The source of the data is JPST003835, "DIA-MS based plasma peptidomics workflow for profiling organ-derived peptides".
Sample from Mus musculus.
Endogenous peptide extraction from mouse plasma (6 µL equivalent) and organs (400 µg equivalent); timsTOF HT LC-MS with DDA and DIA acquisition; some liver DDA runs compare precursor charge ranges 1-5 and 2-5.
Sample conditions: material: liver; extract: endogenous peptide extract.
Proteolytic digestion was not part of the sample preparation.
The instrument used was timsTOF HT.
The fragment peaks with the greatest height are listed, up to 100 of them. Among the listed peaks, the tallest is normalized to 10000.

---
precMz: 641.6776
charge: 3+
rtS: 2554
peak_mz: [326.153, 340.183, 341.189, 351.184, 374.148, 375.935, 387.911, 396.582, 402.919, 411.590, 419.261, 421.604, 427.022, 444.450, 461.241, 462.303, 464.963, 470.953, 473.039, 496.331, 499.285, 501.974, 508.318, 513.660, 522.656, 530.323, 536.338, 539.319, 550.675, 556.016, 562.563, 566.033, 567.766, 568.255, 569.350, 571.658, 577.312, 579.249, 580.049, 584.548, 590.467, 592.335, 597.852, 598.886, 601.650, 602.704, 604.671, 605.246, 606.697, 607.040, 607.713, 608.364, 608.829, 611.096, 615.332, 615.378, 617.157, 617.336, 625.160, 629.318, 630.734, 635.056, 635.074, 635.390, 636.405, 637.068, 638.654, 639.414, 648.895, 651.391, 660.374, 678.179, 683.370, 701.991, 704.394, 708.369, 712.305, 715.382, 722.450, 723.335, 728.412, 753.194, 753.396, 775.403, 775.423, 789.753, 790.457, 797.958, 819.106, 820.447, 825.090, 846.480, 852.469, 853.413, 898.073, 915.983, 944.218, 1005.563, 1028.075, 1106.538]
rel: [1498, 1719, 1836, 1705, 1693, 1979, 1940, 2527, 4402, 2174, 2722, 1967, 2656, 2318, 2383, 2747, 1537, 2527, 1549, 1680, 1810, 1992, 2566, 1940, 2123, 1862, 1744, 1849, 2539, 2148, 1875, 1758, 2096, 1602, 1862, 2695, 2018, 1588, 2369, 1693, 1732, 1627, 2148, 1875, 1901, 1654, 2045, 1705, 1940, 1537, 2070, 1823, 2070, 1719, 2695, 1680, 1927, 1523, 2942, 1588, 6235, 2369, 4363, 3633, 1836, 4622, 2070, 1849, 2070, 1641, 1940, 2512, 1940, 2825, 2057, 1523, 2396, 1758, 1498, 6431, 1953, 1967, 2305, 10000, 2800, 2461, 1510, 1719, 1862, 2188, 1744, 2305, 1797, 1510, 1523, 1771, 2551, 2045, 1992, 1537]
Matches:
  YPIPELGPNDVLLKMHS (90%)
Modified residues: none
Mass error: +7.2 ppm
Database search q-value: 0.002
From protein: Sorbitol dehydrogenase (Sord, Q64442)
Location: 25-41
Species: Mus musculus
Interpreted peaks: 374.15 y3+ +MHS | 615.33 y5+ +LK | 728.41 y6+ +L | 577.31 y10++ | 775.40 y14++ | 775.42 b14++